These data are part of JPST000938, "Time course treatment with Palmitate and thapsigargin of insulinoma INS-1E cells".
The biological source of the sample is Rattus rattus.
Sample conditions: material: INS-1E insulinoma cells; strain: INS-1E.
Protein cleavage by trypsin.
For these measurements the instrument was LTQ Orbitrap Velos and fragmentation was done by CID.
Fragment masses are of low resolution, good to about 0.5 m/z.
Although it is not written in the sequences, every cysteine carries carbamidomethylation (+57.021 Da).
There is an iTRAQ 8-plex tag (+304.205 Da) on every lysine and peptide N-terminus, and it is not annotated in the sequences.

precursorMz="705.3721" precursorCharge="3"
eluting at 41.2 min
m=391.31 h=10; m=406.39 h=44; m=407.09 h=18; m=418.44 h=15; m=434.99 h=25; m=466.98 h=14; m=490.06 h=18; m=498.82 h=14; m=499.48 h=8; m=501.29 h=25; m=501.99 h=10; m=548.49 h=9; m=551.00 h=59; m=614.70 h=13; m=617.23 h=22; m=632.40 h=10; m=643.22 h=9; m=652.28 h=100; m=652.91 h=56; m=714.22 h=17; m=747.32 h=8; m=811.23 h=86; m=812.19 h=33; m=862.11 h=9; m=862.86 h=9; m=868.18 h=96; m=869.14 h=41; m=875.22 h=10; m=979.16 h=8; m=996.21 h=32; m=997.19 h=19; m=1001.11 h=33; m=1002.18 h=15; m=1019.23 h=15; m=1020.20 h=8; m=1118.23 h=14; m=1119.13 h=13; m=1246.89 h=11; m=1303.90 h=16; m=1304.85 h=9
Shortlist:
* LTLDQGSVQGPPPESER 0.99
Mods: only the fixed ones
Precursor error: -0.6 ppm
Matched intensity: 70%
Backbone bonds with an ion: 10 of 16
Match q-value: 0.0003
Precursor neutral mass: 2113.094 Da
Fragment ions:
- y3, 391.31
- y7(2+), 406.39
- y8(2+), 434.99
- y9(2+), 498.82
- b2-H2O, 501.29
- y10(2+), 548.49
- b8-H2O(2+), 551.00
- b9-H2O(2+), 614.70
- y5, 617.23
- b3, 632.40
- b10-H2O(2+), 643.22
- b10(2+), 652.28
- y6, 714.22
- b4, 747.32
- y7, 811.23
- y7 iso1, 812.19
- y8, 868.18
- y8 iso1, 869.14
- b5, 875.22
- y9, 996.21
- y9 iso1, 997.19